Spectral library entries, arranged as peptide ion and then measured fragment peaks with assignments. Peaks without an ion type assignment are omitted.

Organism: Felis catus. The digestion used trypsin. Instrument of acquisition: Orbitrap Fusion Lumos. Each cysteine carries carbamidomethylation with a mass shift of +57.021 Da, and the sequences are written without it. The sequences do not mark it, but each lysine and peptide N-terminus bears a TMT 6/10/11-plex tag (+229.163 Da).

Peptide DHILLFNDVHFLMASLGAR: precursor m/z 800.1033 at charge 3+
<peaks>
110.071 ... 87 "Imm-H"
120.080 ... 30 "Imm-F"
230.170 ... 100 "whole tag"
345.197 ... 19 "b1"
354.715 ... 51 "b4(2+)"
411.258 ... 41 "b5(2+)"
482.255 ... 74 "b2"
595.338 ... 48 "b3"
599.328 ... 25 "b8(2+)"
705.371 ... 40 "y7"
708.423 ... 49 "b4"
818.451 ... 62 "y8"
821.507 ... 39 "b5"
965.521 ... 96 "y9"
1102.574 ... 34 "y10"
1197.647 ... 33 "b8"
1198.650 ... 34 "b8 isotope"
1296.711 ... 23 "b9"
</peaks>
Match confidence: 99%

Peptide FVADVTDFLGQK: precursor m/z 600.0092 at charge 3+
<peaks>
120.080 ... 47 "Imm-F"
199.071 ... 1 "int(TD-H2O)"
217.081 ... 4 "int(TD)"
230.170 ... 15 "whole tag"
235.107 ... 4 "int(DF-CO)"
244.157 ... 3 "y2-NH3(2+)"
263.102 ... 2 "int(DF)"
349.244 ... 1 "a1"
376.275 ... 31 "y1"
377.238 ... 8 "b1"
448.312 ... 2 "a2"
476.307 ... 11 "b2"
487.308 ... 7 "y2-NH3"
504.334 ... 16 "y2"
544.329 ... 10 "y3-NH3"
547.344 ... 14 "b3"
561.355 ... 100 "y3"
657.413 ... 1 "y4-NH3"
662.370 ... 86 "b4"
674.439 ... 21 "y4"
733.443 ... 2 "a5"
761.439 ... 23 "b5"
821.507 ... 4 "y5"
844.475 ... 3 "b6-H2O"
862.485 ... 6 "b6"
936.533 ... 3 "y6"
959.503 ... 4 "b7-H2O"
977.512 ... 95 "b7"
1096.585 ... 5 "a8"
1124.580 ... 12 "b8"
</peaks>
Match confidence: 99%